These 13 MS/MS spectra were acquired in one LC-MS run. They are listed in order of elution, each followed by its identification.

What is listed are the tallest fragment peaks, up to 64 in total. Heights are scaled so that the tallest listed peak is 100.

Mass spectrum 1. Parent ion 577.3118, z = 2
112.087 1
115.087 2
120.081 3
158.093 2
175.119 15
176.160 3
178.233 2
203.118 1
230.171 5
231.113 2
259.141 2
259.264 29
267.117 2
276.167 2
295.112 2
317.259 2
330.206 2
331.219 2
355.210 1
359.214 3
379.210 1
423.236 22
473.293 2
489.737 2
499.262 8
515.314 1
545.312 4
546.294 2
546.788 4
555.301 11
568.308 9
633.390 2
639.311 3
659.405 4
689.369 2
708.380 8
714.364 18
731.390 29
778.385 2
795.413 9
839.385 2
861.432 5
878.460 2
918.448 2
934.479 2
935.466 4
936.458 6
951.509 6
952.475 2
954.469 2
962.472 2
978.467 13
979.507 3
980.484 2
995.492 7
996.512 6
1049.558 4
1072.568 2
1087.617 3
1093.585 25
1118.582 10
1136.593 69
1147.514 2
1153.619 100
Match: (tmt)-ERTDFTR [near certain]
Error: +0.0 ppm | Cleavages seen: 5 of 6
Fragment annotation: 175.119 (y1); 276.167 (y2); 423.236 (y3); 639.311 (y5); 795.413 (y6); 359.214 (b1); 515.314 (b2); 731.390 (b4); 878.460 (b5); 979.507 (b6); 158.093 (y1-NH3); 259.141 (y2-NH3); 778.385 (y6-NH3); 714.364 (b4-NH3); 861.432 (b5-NH3); 962.472 (b6-NH3); 331.219 (a1); 951.509 (a6); 568.308 (precursor-H2O 2+); 1153.619 (precursor); 112.087 (immonium R-NH3); 120.081 (immonium F); 230.171 (intact tag)

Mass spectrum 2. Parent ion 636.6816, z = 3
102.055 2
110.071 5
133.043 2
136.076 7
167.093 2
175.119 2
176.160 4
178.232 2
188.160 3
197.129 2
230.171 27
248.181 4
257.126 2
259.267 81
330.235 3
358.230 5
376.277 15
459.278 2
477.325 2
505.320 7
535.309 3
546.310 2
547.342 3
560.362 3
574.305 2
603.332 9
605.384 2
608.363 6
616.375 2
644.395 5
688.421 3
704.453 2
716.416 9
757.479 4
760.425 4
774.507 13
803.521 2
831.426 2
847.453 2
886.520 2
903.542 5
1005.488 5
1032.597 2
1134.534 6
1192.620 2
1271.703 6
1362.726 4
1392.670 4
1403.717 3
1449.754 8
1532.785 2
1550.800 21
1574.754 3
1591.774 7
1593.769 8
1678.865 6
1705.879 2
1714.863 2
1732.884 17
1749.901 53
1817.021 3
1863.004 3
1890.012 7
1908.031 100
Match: (tmt)-QTSGIC(cam)EELREK(tmt) [near certain]
Error: +2.2 ppm | Cleavages seen: 10 of 11
Fragment annotation: 376.277 (y1); 505.320 (y2); 774.507 (y4); 903.542 (y5); 1032.597 (y6); 1192.620 (y7); 1362.726 (y9); 1449.754 (y10); 1550.800 (y11); 358.230 (b1); 459.278 (b2); 546.310 (b3); 603.332 (b4); 716.416 (b5); 1005.488 (b7); 1134.534 (b8); 1403.717 (b10); 644.395 (y3-NH3); 757.479 (y4-NH3); 886.520 (y5-NH3); 330.235 (a1); 688.421 (a5); 1908.031 (precursor); 102.055 (immonium E); 133.043 (immonium C(cam)); 230.171 (intact tag)

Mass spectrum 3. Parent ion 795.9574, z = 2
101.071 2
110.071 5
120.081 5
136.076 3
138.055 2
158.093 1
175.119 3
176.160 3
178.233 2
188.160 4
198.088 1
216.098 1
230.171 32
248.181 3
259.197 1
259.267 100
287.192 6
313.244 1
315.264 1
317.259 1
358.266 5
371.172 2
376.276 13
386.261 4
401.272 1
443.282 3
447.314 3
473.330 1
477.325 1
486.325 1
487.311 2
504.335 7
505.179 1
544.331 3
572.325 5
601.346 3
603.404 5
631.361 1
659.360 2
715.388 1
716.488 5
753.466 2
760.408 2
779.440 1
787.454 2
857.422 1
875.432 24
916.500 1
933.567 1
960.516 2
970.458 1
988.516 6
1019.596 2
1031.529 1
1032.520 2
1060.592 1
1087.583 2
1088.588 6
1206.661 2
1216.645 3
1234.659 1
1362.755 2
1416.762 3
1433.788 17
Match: (tmt)-GVGESTDIVQK(tmt) [near certain]
Error: -1.7 ppm | Cleavages seen: 10 of 10
Fragment annotation: 376.276 (y1); 504.335 (y2); 603.404 (y3); 716.488 (y4); 1019.596 (y7); 287.192 (b1); 386.261 (b2); 443.282 (b3); 572.325 (b4); 659.360 (b5); 760.408 (b6); 875.432 (b7); 988.516 (b8); 1087.583 (b9); 486.325 (y2-H2O); 487.311 (y2-NH3); 857.422 (b7-H2O); 259.197 (a1); 358.266 (a2); 544.331 (a4); 631.361 (a5); 960.516 (a8); 787.454 (precursor-NH3 2+); 101.071 (immonium Q); 230.171 (intact tag)

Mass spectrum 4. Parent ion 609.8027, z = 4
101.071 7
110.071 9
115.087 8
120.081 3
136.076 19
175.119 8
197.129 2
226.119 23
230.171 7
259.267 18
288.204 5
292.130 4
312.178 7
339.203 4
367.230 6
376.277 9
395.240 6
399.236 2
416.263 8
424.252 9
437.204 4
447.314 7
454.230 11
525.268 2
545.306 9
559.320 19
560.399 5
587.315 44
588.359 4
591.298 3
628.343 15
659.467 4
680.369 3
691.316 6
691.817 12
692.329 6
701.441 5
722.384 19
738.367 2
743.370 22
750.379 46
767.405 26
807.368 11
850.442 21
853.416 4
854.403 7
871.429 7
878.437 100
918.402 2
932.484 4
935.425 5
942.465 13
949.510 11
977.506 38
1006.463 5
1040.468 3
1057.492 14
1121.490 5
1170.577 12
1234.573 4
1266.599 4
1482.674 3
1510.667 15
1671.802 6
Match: (tmt)-HGYYQVPQLDAQDM(ox)EQLR [near certain]
Error: +3.1 ppm | Cleavages seen: 15 of 17
Fragment annotation: 175.119 (y1); 288.204 (y2); 416.263 (y3); 545.306 (y4); 807.368 (y6); 935.425 (y7); 1006.463 (y8); 1121.490 (y9); 1234.573 (y10); 367.230 (b1); 424.252 (b2); 587.315 (b3); 750.379 (b4); 878.437 (b5); 977.506 (b6); 399.236 (y3-NH3); 628.343 (y5-CH4SO); 743.370 (y6-CH4SO); 871.429 (y7-CH4SO); 918.402 (y7-NH3); 942.465 (y8-CH4SO); 1057.492 (y9-CH4SO); 1170.577 (y10-CH4SO); 559.320 (a3); 722.384 (a4); 850.442 (a5); 949.510 (a6); 197.129 (internal VP); 226.119 (internal PQ); 292.130 (internal YQ); 339.203 (internal PQL); 454.230 (internal PQLD); 525.268 (internal PQLDA); 101.071 (immonium Q); 110.071 (immonium H); 136.076 (immonium Y); 230.171 (intact tag)

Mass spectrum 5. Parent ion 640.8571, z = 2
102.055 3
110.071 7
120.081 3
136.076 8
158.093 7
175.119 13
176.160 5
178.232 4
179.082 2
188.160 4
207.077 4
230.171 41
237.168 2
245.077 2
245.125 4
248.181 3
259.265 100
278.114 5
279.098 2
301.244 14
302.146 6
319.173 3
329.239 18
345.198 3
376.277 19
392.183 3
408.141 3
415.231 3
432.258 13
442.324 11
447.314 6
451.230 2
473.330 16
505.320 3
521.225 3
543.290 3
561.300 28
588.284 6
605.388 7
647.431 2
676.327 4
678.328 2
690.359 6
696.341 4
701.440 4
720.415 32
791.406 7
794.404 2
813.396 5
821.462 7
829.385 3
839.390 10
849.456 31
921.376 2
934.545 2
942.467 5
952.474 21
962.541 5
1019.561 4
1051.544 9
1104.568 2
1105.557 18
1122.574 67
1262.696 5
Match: (tmt)-VLYDELGSR [near certain]
Error: +1.7 ppm | Cleavages seen: 8 of 8
Fragment annotation: 175.119 (y1); 319.173 (y3); 432.258 (y4); 561.300 (y5); 676.327 (y6); 839.390 (y7); 952.474 (y8); 329.239 (b1); 442.324 (b2); 605.388 (b3); 720.415 (b4); 849.456 (b5); 962.541 (b6); 1019.561 (b7); 158.093 (y1-NH3); 245.125 (y2-NH3); 302.146 (y3-NH3); 415.231 (y4-NH3); 543.290 (y5-H2O); 301.244 (a1); 821.462 (a5); 934.545 (a6); 392.183 (internal LYD); 408.141 (internal YDE); 521.225 (internal LYDE); 102.055 (immonium E); 136.076 (immonium Y); 230.171 (intact tag)

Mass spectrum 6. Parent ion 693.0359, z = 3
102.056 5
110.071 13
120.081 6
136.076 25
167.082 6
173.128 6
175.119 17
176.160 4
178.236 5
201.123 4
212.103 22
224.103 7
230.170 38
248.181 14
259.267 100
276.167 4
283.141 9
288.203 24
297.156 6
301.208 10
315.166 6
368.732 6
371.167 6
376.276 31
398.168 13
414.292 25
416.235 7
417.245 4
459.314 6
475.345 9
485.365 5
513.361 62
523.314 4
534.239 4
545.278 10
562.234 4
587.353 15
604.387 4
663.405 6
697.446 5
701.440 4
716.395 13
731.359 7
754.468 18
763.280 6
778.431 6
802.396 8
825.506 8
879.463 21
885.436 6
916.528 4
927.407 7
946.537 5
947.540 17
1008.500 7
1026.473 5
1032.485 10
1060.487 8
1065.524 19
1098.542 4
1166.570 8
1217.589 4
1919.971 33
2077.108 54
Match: (tmt)-ADEWATEIAEAEK(tmt)R [very likely]
Error: -1.7 ppm | Cleavages seen: 7 of 13
Fragment annotation: 175.119 (y1); 523.314 (y7 2+); 301.208 (b1); 416.235 (b2); 545.278 (b3); 731.359 (b4); 802.396 (b5); 1032.485 (b7); 885.436 (b6-H2O); 2077.108 (precursor); 102.056 (immonium E); 230.170 (intact tag)

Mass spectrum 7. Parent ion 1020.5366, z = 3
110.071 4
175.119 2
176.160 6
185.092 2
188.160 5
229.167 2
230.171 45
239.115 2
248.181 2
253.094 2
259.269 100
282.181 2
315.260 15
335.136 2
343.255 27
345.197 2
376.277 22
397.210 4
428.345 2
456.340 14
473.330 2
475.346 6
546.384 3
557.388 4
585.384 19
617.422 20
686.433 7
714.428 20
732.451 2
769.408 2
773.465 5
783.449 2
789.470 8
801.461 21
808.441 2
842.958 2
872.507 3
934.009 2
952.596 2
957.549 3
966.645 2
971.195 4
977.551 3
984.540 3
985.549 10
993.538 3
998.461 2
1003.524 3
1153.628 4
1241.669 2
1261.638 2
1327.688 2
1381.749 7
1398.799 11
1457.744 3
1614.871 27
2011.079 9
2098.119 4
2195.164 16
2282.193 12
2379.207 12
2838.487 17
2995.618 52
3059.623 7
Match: (tmt)-LLEESPSPALDSEIREQM(ox)GDAAVK(tmt) [near certain]
Error: -0.6 ppm | Cleavages seen: 15 of 23
Fragment annotation: 376.277 (y1); 475.346 (y2); 546.384 (y3); 617.422 (y4); 732.451 (y5); 789.470 (y6); 343.255 (b1); 456.340 (b2); 585.384 (b3); 714.428 (b4); 801.461 (b5); 985.549 (b7); 1153.628 (b9); 1381.749 (b11); 934.009 (b15 2+); 872.507 (y7-CH4SO); 1398.799 (y11-CH4SO); 1614.871 (y13-CH4SO); 2011.079 (y17-CH4SO); 2098.119 (y18-CH4SO); 2195.164 (y19-CH4SO); 2282.193 (y20-CH4SO); 783.449 (b5-H2O); 2379.207 (b20-CH4SO); 315.260 (a1); 428.345 (a2); 557.388 (a3); 686.433 (a4); 773.465 (a5); 957.549 (a7); 3059.623 (precursor); 282.181 (internal PAL); 397.210 (internal PALD); 230.171 (intact tag)

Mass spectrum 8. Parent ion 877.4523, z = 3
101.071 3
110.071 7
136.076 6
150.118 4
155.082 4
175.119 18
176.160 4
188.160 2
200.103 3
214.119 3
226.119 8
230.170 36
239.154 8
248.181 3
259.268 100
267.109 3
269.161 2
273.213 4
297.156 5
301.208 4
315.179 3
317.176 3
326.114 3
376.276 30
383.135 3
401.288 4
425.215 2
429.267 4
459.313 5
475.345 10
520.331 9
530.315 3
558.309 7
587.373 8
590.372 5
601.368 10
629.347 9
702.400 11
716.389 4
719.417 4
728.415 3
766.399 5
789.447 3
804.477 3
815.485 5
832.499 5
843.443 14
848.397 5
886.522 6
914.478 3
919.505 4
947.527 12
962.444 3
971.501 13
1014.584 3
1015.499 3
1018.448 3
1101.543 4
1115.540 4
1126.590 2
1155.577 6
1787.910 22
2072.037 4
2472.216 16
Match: (tmt)-AQEAVDAGITC(cam)LGENRDAELLR [near certain]
Error: +0.7 ppm | Cleavages seen: 12 of 21
Fragment annotation: 175.119 (y1); 401.288 (y3); 601.368 (y5); 716.389 (y6); 1787.910 (y16); 1101.543 (y20 2+); 301.208 (b1); 429.267 (b2); 558.309 (b3); 629.347 (b4); 728.415 (b5); 843.443 (b6); 914.478 (b7); 971.501 (b8); 1015.499 (b17 2+); 1115.540 (b19 2+); 1155.577 (y10-NH3); 273.213 (a1); 530.315 (a3); 101.071 (immonium Q); 230.170 (intact tag)
Looks chimeric with: (tmt)-TVC(cam)EENATM(ox)EWIDGNIGSK(tmt), charge 3, m/z 876.76; its peaks: 376.276 (y1); 520.331 (y3); 804.477 (y6); 919.505 (y7); 962.444 (b6)

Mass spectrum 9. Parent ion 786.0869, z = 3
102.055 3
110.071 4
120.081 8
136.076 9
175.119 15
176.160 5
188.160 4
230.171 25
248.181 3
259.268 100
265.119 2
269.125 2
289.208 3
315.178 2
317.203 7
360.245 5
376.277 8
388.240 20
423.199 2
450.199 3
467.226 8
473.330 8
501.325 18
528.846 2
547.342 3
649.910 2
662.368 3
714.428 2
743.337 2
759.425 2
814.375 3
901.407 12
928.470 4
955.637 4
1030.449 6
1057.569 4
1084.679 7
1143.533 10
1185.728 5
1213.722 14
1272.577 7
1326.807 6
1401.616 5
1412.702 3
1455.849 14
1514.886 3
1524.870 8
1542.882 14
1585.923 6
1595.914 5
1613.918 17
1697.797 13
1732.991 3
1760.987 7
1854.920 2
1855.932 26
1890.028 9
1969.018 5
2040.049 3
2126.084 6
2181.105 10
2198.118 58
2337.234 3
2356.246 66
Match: (tmt)-SALPK(tmt)EELESAFEYER [near certain]
Error: +1.1 ppm | Cleavages seen: 13 of 15
Fragment annotation: 175.119 (y1); 467.226 (y3); 743.337 (y5); 814.375 (y6); 901.407 (y7); 1030.449 (y8); 1143.533 (y9); 1272.577 (y10); 1401.616 (y11); 1855.932 (y13); 928.470 (y13 2+); 1969.018 (y14); 2040.049 (y15); 317.203 (b1); 388.240 (b2); 501.325 (b3); 955.637 (b5); 1084.679 (b6); 1213.722 (b7); 1326.807 (b8); 1455.849 (b9); 1542.882 (b10); 1613.918 (b11); 1760.987 (b12); 1890.028 (b13); 450.199 (y3-NH3); 1524.870 (b10-H2O); 1595.914 (b11-H2O); 289.208 (a1); 360.245 (a2); 473.330 (a3); 1185.728 (a7); 1514.886 (a10); 1585.923 (a11); 1732.991 (a12); 2356.246 (precursor); 102.055 (immonium E); 120.081 (immonium F); 136.076 (immonium Y); 230.171 (intact tag)

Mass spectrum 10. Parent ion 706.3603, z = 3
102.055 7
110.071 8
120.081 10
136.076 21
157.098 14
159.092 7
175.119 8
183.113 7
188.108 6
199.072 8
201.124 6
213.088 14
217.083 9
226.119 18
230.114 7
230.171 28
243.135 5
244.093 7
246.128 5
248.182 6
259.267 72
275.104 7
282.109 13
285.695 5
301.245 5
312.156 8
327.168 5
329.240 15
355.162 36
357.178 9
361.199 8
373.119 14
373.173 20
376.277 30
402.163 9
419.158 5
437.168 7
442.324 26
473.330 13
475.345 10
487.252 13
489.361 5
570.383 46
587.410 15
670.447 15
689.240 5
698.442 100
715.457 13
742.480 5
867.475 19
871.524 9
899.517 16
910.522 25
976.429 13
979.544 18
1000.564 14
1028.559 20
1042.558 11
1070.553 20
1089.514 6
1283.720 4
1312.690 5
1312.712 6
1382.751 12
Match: (tmt)-RLEAAEELGNWEEWR [very likely]
Error: +2.4 ppm | Cleavages seen: 6 of 14
Fragment annotation: 175.119 (y1); 361.199 (y2); 976.429 (y7); 1089.514 (y8); 899.517 (b6); 1028.559 (b7); 1312.712 (b10); 871.524 (a6); 1000.564 (a7); 102.055 (immonium E); 159.092 (immonium W); 230.171 (intact tag)

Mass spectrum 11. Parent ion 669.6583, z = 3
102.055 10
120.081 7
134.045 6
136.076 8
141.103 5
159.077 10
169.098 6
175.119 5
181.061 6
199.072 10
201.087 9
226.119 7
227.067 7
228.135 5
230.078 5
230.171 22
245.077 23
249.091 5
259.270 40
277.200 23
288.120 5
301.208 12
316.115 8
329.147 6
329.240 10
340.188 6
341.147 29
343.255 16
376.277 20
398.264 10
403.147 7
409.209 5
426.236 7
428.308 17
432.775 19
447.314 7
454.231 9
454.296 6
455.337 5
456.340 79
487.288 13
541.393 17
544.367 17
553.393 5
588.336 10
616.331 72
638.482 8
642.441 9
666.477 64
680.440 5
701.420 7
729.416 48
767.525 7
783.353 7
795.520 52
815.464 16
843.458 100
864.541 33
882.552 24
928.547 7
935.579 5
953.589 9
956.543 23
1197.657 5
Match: (tmt)-AWELNLPAGDLSTM(ox)ED [very likely]
Error: +1.2 ppm | Cleavages seen: 7 of 15
Fragment annotation: 134.045 (y1); 301.208 (b1); 487.288 (b2); 616.331 (b3); 729.416 (b4); 843.458 (b5); 956.543 (b6); 245.077 (y2-H2O); 588.336 (a3); 701.420 (a4); 815.464 (a5); 928.547 (a6); 226.119 (internal PAG); 341.147 (internal PAGD); 454.231 (internal PAGDL); 102.055 (immonium E); 230.171 (intact tag)

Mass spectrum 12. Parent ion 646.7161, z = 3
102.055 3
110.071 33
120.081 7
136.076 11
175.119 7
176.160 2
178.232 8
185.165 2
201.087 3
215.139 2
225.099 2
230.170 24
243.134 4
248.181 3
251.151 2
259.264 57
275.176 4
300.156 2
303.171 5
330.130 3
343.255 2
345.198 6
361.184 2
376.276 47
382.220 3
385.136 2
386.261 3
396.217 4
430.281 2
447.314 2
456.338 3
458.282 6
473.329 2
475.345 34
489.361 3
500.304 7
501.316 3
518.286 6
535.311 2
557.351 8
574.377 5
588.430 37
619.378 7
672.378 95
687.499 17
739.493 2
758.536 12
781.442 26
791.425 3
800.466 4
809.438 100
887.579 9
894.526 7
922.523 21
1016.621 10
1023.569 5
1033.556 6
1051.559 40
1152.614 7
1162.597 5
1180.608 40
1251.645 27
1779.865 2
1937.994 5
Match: (tmt)-DLVDHLEEAVLVK(tmt) [near certain]
Error: +1.3 ppm | Cleavages seen: 12 of 12
Fragment annotation: 376.276 (y1); 475.345 (y2); 588.430 (y3); 687.499 (y4); 758.536 (y5); 887.579 (y6); 1016.621 (y7); 345.198 (b1); 458.282 (b2); 557.351 (b3); 672.378 (b4); 809.438 (b5); 922.523 (b6); 1051.559 (b7); 1180.608 (b8); 1251.645 (b9); 500.304 (y7-NH3 2+); 791.425 (b5-H2O); 396.217 (b5-H2O 2+); 1033.556 (b7-H2O); 1162.597 (b8-H2O); 781.442 (a5); 894.526 (a6); 1023.569 (a7); 1152.614 (a8); 201.087 (internal EA); 215.139 (internal LE-CO); 243.134 (internal LE); 251.151 (internal HL); 300.156 (internal EAV); 330.130 (internal EEA); 102.055 (immonium E); 110.071 (immonium H); 230.170 (intact tag)

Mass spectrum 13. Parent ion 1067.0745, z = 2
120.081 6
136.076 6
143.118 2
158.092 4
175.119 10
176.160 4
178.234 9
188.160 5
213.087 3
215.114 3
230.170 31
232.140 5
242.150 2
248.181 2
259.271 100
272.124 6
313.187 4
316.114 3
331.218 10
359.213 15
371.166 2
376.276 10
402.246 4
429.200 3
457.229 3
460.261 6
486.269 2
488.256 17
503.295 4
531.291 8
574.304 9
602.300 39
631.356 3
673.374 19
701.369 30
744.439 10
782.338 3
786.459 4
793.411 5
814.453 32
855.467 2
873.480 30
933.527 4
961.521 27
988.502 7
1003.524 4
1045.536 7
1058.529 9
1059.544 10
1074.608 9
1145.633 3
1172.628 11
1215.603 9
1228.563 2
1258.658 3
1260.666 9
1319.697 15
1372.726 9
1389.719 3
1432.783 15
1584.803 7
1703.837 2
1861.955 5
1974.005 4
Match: (tmt)-EENVLFIADEIQTGLGR [near certain]
Error: +1.3 ppm | Cleavages seen: 15 of 16
Fragment annotation: 175.119 (y1); 232.140 (y2); 402.246 (y4); 503.295 (y5); 631.356 (y6); 744.439 (y7); 873.480 (y8); 988.502 (y9); 1059.544 (y10); 1172.628 (y11); 1319.697 (y12); 1432.783 (y13); 359.213 (b1); 488.256 (b2); 602.300 (b3); 701.369 (b4); 814.453 (b5); 961.521 (b6); 1074.608 (b7); 1145.633 (b8); 1260.666 (b9); 1389.719 (b10); 158.092 (y1-NH3); 215.114 (y2-NH3); 486.269 (y5-NH3); 855.467 (y8-H2O); 331.218 (a1); 460.261 (a2); 574.304 (a3); 673.374 (a4); 786.459 (a5); 933.527 (a6); 242.150 (internal IQ); 316.114 (internal ADE); 429.200 (internal IADE); 120.081 (immonium F); 230.170 (intact tag)

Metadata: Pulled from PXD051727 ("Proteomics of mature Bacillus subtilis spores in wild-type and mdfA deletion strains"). Source organism: Bacillus subtilis PY79. The sample: strain: PY79; material: mature spores; extract: high pH reversed-phase peptide fraction; fraction: 2. Digestion: trypsin. Note that the instrument was Orbitrap Fusion.